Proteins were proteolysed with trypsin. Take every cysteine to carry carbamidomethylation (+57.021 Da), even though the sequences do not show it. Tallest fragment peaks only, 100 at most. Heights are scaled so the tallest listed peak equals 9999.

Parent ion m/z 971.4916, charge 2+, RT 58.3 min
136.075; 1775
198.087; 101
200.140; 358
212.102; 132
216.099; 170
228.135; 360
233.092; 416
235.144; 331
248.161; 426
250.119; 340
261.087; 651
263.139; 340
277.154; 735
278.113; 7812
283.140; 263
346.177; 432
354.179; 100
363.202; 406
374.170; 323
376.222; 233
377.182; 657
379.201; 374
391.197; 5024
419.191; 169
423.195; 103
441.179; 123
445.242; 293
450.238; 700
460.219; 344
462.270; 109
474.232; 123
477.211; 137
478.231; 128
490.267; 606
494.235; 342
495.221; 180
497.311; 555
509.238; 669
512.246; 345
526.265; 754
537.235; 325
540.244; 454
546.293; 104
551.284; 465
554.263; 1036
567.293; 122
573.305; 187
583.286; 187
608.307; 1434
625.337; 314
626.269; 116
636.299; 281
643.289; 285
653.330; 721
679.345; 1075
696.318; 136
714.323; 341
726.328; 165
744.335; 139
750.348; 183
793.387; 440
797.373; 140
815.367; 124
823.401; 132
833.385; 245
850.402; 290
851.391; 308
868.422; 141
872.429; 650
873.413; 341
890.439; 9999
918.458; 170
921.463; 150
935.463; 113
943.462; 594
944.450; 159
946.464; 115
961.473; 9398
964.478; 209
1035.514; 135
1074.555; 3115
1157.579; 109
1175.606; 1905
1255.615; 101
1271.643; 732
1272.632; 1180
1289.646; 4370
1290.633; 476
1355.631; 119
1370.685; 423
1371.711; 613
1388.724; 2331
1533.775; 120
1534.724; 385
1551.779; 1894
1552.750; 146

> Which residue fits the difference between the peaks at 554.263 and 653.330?
Gap of 99.067 observed, consistent with residue mass 99.068 for valine (V).

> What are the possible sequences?
YNIYVNTIAPNAGTAMTK (near certain)

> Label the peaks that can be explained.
{"136.08": "immonium Y", "198.09": "internal NT-H2O", "200.14": "internal NI-CO", "212.10": "internal PN", "216.10": "internal NT", "228.14": "internal NI", "235.14": "internal YV-CO", "248.16": "y2", "250.12": "a2", "261.09": "b2-NH3", "263.14": "internal YV", "277.15": "internal IY", "278.11": "b2", "283.14": "internal APN", "354.18": "internal APNA", "363.20": "a3", "374.17": "b3-NH3", "376.22": "internal IYV", "377.18": "internal YVN", "379.20": "y3", "391.20": "b3", "450.24": "y4", "478.23": "internal YVNT", "490.27": "internal NIYV", "512.25": "internal PNAGTA", "526.27": "a4", "537.24": "b4-NH3", "551.28": "y5", "554.26": "b4", "608.31": "y6", "625.34": "a5", "636.30": "b5-NH3", "653.33": "b5", "679.35": "y7", "750.35": "b6-NH3", "793.39": "y8", "850.40": "b7-H2O", "851.39": "b7-NH3", "868.42": "b7", "872.43": "y9-H2O", "873.41": "y9-NH3", "890.44": "y9", "943.46": "y10-H2O", "944.45": "y10-NH3", "961.47": "y10", "964.48": "b8-NH3", "1035.51": "b9-NH3", "1074.56": "y11", "1175.61": "y12", "1271.64": "y13-H2O", "1272.63": "y13-NH3", "1289.65": "y13", "1371.71": "y14-NH3", "1388.72": "y14", "1533.78": "y15-H2O", "1551.78": "y15"}

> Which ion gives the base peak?
What appears at m/z 890.439 is y9, namely the last 9 residues (PNAGTAMTK), charge 1+.

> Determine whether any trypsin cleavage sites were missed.
Count: 0.

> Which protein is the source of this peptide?
Peroxisomal hydratase-dehydrogenase-epimerase (SMACR_09269, A0A8S8ZHD1), residues 479 to 496.